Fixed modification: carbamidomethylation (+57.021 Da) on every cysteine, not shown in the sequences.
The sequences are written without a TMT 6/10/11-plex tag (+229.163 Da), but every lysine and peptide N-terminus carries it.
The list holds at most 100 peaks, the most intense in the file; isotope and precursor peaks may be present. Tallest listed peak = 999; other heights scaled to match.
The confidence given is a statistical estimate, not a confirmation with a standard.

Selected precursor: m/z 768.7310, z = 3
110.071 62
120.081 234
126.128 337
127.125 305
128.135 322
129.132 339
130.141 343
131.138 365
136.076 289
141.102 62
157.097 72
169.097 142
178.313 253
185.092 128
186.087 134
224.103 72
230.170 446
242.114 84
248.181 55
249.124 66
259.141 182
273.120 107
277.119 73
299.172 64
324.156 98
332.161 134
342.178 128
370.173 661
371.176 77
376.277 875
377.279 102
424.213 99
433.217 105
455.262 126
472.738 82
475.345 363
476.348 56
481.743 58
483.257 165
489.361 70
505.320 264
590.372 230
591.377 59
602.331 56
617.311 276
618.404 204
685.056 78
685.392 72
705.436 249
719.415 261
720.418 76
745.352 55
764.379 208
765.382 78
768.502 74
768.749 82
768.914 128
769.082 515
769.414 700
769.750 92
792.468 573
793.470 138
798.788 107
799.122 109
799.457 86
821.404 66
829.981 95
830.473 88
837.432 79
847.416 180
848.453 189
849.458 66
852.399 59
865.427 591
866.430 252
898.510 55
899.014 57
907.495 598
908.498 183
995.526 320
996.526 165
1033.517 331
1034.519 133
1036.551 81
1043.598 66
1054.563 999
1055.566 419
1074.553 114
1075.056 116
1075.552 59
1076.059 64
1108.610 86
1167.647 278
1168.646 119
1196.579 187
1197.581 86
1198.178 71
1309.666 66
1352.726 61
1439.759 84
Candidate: GGGTDFTPAYIFEEDVK - almost certain
Mods: only the fixed ones; Calculated monoisotopic mass: 2303.1727 Da; Explained intensity: 45%; Bond coverage: 11 of 16; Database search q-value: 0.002; Precursor neutral mass: 2303.171 Da; Order not fixed by the main ion series: G1-D5, P8-A9
What each peak is:
376.28	y1
865.43	b7
230.17	tag ion
131.14	reporter
475.35	y2
130.14	reporter
129.13	reporter
126.13	reporter
1033.52	b9
128.14	reporter
995.53	y6
127.13	reporter
136.08	imm(Y)
617.31	b5
719.42	y4
866.43	b7 M+1
120.08	imm(F)
590.37	y3
764.38	b6
848.45	y5
1196.58	b10
847.42	b7-H2O
996.53	y6 M+1
332.16	internal PAY
1034.52	b9 M+1
377.28	y1 M+1
1197.58	b10 M+1
1108.61	y7
1439.76	y10
837.43	a7
765.38	b6 M+1
720.42	y4 M+1
1309.67	b11
849.46	y5 M+1
591.38	y3 M+1
476.35	y2 M+1

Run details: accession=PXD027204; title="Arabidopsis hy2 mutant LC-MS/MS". The sample comes from Arabidopsis thaliana. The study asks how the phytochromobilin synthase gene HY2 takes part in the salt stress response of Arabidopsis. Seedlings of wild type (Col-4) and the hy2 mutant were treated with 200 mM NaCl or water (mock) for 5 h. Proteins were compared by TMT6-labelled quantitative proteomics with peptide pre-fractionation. The sample: strain: Col-4; material: seedlings; genotype: wild type; medium: half-strength Murashige and Skoog, 1% sucrose, agar; fraction: 5. Digestion of the proteins employed trypsin. Data were collected with HCD fragmentation on Orbitrap Fusion Lumos.